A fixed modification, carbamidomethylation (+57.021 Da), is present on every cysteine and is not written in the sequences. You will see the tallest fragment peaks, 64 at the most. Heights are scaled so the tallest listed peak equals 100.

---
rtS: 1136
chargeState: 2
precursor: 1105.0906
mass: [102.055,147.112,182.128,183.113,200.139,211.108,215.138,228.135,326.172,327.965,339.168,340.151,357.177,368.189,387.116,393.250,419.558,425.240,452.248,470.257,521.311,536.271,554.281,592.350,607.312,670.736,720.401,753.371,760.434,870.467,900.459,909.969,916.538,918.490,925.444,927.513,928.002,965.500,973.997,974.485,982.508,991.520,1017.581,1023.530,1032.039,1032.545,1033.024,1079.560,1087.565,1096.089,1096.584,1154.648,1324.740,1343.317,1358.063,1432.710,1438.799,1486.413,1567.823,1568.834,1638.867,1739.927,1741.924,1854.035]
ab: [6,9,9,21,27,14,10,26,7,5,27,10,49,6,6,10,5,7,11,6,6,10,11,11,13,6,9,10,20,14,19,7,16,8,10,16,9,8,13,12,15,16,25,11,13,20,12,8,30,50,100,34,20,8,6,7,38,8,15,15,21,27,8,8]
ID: QVEITAENGLHTRPAAQFVK
How sure: high
Formula: C97H157N29O30
Precursor error: +0.7 ppm
Protein: Phosphocarrier protein HPr (ptsH, Q9KTD6)
Protein positions: 5-24
Taxon: Vibrio cholerae
Neutral mass: 2208.167 Da
Peak labels: 102.055 immonium E, 147.112 y1, 200.139 a2, 211.108 b2-NH3, 215.138 IT internal, 228.135 b2, 339.168 b3-H2O, 340.151 b3-NH3, 357.177 b3, 393.250 y3, 452.248 b4-H2O, 470.257 b4, 521.311 y4, 554.281 b5-NH3, 592.350 y5, 753.371 b7-H2O, 760.434 y7, 870.467 y16^2, 900.459 b17-NH3^2, 916.538 y8, 918.490 y17-NH3^2, 925.444 b9-NH3, 973.997 b18-NH3^2, 982.508 b18^2, 991.520 y18^2, 1017.581 y9, 1023.530 b19-NH3^2, 1032.039 b19^2, 1032.545 y19-NH3^2, 1096.089 precursor-H2O^2, 1096.584 precursor-NH3^2, 1154.648 y10, 1324.740 y12, 1432.710 b13-NH3, 1438.799 y13, 1567.823 y14, 1568.834 y14+i, 1638.867 y15, 1739.927 y16

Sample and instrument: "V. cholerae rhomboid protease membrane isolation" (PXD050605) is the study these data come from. The sample under study is from Vibrio cholerae O1 biovar El Tor str. N16961. Sample conditions: strain: N16961; material: membrane fraction; fraction: gel band 10. Proteolytic enzyme: trypsin. What were the spectra measured on? Orbitrap Fusion Lumos.